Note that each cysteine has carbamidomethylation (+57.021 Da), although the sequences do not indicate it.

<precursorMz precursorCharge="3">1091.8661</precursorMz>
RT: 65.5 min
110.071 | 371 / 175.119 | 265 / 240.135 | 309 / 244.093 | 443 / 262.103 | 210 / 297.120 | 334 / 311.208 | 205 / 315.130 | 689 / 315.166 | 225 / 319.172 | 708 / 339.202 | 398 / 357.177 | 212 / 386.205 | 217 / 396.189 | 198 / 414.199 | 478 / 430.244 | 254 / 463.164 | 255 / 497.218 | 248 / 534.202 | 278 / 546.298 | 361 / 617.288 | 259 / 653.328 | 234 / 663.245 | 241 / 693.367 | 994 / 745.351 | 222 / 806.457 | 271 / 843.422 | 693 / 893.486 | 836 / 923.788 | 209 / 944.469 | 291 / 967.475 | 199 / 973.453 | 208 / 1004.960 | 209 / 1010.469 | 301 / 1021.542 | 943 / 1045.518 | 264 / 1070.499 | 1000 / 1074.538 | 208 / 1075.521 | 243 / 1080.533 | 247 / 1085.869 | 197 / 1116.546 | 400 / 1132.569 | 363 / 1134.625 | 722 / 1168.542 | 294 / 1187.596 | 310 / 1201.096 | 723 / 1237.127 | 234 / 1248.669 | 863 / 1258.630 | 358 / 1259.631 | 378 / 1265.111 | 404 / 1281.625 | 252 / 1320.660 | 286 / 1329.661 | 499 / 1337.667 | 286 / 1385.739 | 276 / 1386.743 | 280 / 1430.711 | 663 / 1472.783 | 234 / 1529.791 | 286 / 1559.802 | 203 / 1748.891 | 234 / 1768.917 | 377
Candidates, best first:
1. SSSLNQQGAHSALSSASTSSHNLQSIFNIGSR (confidence 0.99)
Elemental formula: C134H217N45O51 | Explained intensity: 57% | Backbone bonds with an ion: 19 of 31 | Measured neutral mass: 3272.576 Da | Residues the ladder does not order: L4-Q6, G8-A9, S11-A12, S14-T18, N28-I29, G30-S31
Peaks accounted for:
110.071 | 371 immonium H / 175.119 | 265 y1 / 240.135 | 309 ? / 244.093 | 443 b3-H2O / 262.103 | 210 b3 / 297.120 | 334 ? / 311.208 | 205 ? / 315.130 | 689 ? / 315.166 | 225 int(SLN) / 319.172 | 708 y3 / 339.202 | 398 ? / 357.177 | 212 b4-H2O / 386.205 | 217 ? / 396.189 | 198 ? / 414.199 | 478 ? / 430.244 | 254 ? / 463.164 | 255 ? / 497.218 | 248 b10-NH3^2 / 534.202 | 278 ? / 546.298 | 361 y5 / 617.288 | 259 b6 / 653.328 | 234 ? / 663.245 | 241 ? / 693.367 | 994 y6 / 745.351 | 222 b7 / 806.457 | 271 y7 / 843.422 | 693 ? / 893.486 | 836 y8 / 923.788 | 209 ? / 944.469 | 291 y18-H2O^2 / 967.475 | 199 ? / 973.453 | 208 ? / 1004.960 | 209 b21-NH3^2 / 1010.469 | 301 b10 / 1021.542 | 943 y9 / 1045.518 | 264 ? / 1070.499 | 1000 b22^2 / 1074.538 | 208 ? / 1075.521 | 243 ? / 1080.533 | 247 y21-NH3^2 / 1085.869 | 197 p-H2O^3 / 1116.546 | 400 ? / 1132.569 | 363 y22^2 / 1134.625 | 722 y10 / 1168.542 | 294 b12 / 1187.596 | 310 ? / 1201.096 | 723 y23^2 / 1237.127 | 234 ? / 1248.669 | 863 y11 / 1258.630 | 358 ? / 1259.631 | 378 ? / 1265.111 | 404 y25^2 / 1281.625 | 252 b13 / 1320.660 | 286 y26-NH3^2 / 1329.661 | 499 ? / 1337.667 | 286 ? / 1385.739 | 276 y12 / 1386.743 | 280 y12 iso1 / 1430.711 | 663 ? / 1472.783 | 234 y13 / 1529.791 | 286 ? / 1559.802 | 203 y14 / 1748.891 | 234 ? / 1768.917 | 377 ?

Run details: Sample species: Homo sapiens. Experimental condition: clinical group: histologically normal; time: adult; material: frontal cortex; extract: basic reversed-phase peptide fractionation; method: basic reversed-phase fractionation, LTQ Orbitrap Elite; fraction: 01. The technique used to fragment the peptides was HCD.